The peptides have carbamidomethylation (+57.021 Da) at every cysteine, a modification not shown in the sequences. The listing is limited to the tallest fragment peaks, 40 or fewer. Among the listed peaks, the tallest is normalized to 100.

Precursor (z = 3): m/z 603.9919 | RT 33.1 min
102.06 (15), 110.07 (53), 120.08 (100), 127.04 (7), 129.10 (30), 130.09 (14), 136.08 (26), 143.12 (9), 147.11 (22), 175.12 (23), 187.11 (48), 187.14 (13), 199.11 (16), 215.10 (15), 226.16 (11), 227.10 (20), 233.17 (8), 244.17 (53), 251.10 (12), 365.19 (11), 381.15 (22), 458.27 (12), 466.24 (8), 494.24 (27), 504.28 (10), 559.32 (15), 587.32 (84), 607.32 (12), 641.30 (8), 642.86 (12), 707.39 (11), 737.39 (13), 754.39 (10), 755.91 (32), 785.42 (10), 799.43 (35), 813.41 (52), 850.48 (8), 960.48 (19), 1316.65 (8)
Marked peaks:
- 147.11: y1+
- 244.17: y2+
- 737.39: y6+
- 850.48: y7+
- 458.27: b4+
- 587.32: b5+
- 813.41: b7+
- 960.48: b8+
- 1316.65: b11+
- 129.10: y1-H2O+
- 130.09: y1-NH3+
- 226.16: y2-H2O+
- 559.32: a5+
- 785.42: a7+
- 199.11: internal-EP-CO
- 227.10: internal-EP
- 365.19: internal-NHI
- 381.15: internal-ENH
- 494.24: internal-IENH
- 102.06: imm(E)
- 110.07: imm(H)
- 120.08: imm(F)
Best hit: RLSTEPEFIENHIPK, probability 99%
PTMs: none
Monoisotopic mass: 1808.9421 Da
Matched intensity: 67%
Bonds covered: 8 of 14
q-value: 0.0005
Protein match: Serpin-Z4 (PAZ1, P06293)
Protein positions: 262-276
Observed mass: 1808.954 Da

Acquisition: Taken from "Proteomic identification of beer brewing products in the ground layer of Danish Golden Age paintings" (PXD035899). Palaeoproteomic analysis of the ground layer of canvas paintings from the Danish Golden Age, to identify the protein-based materials used. Samples from ten paintings were digested and measured by LC-MS/MS alongside laboratory blanks, and the data were also processed with a metabolomics workflow. The sample: material: painting ground layer (canvas). Digestion was done with trypsin. Acquisition: HCD on Q Exactive HF.